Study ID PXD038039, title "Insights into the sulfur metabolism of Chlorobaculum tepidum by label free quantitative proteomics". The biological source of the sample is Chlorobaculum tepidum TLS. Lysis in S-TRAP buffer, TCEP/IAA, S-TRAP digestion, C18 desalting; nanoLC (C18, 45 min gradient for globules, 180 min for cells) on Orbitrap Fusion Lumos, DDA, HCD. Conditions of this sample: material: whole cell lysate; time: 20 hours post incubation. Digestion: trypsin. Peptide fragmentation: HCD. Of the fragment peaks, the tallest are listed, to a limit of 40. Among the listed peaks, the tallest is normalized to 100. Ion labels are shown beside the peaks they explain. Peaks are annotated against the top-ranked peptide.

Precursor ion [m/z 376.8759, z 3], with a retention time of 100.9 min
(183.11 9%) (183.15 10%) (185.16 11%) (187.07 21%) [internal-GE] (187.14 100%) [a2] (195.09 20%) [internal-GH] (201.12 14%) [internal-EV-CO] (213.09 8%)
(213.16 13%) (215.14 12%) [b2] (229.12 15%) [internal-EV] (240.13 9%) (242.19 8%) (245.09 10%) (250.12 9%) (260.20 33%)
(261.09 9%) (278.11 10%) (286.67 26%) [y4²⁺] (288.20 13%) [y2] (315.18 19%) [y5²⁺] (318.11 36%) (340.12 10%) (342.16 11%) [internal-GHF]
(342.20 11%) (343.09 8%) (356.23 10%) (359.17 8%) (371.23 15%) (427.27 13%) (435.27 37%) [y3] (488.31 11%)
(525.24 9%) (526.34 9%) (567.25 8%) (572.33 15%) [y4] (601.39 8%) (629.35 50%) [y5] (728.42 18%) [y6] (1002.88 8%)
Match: TLGEVGHFIR (confidence 99%)
Mods: none | Formula: C51H81N15O14 | Theoretical neutral mass: 1127.6087 Da | Mass error: -2.5 ppm | Bond coverage: 6 of 9 | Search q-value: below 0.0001 | Source protein: Type I restriction system specificity protein (hsdS-2, Q8KBA9) | Position in protein: 255-264 | Observed mass: 1127.606 Da | Residues the ladder does not order: T1-L2, G3-E4, I9-R10